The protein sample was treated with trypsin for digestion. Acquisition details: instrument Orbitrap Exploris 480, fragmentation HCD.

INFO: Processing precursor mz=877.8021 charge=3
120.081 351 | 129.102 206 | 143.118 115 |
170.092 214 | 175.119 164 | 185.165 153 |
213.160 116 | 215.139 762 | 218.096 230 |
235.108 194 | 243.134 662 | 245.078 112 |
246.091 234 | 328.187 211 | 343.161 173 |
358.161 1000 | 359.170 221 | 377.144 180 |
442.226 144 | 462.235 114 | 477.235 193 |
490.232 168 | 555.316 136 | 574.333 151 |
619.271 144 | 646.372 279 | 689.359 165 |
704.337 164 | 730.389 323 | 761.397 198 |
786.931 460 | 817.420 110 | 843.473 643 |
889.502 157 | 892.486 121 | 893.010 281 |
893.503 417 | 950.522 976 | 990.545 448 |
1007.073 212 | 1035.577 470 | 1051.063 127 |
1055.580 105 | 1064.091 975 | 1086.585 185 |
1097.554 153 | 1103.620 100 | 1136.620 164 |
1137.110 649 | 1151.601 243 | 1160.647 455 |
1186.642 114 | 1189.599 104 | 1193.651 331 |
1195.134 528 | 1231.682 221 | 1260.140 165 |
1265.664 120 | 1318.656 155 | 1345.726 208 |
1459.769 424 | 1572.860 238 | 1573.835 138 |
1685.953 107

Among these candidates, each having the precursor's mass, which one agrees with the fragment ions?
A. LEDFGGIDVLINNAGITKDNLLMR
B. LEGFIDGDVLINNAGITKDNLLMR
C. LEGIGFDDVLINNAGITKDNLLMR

A, namely LEDFGGIDVLINNAGITKDNLLMR. Matches among the b and y ions: 24 for A, 19 for B and 19 for C.

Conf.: 99%
Marked peaks: 175.119 [y(1)], 646.372 [y(5)], 761.397 [y(6)], 889.502 [y(7)], 990.545 [y(8)], 1103.620 [y(9)], 1160.647 [y(10)], 1231.682 [y(11)], 1345.726 [y(12)], 1459.769 [y(13)], 730.389 [y(13)++], 1572.860 [y(14)], 786.931 [y(14)++], 1685.953 [y(15)], 843.473 [y(15)++], 893.010 [y(16)++], 950.522 [y(17)++], 1007.073 [y(18)++], 1035.577 [y(19)++], 1064.091 [y(20)++], 1195.134 [y(22)++], 243.134 [b(2)], 358.161 [b(3)], 619.271 [b(6)], 1055.580 [y(20)-NH3++], 215.139 [a(2)], 185.165 [internal VL-CO], 213.160 [internal VL], 245.078 [internal ED], 328.187 [internal IDV], 343.161 [internal DNL], 377.144 [internal DFGG], 120.081 [immonium F]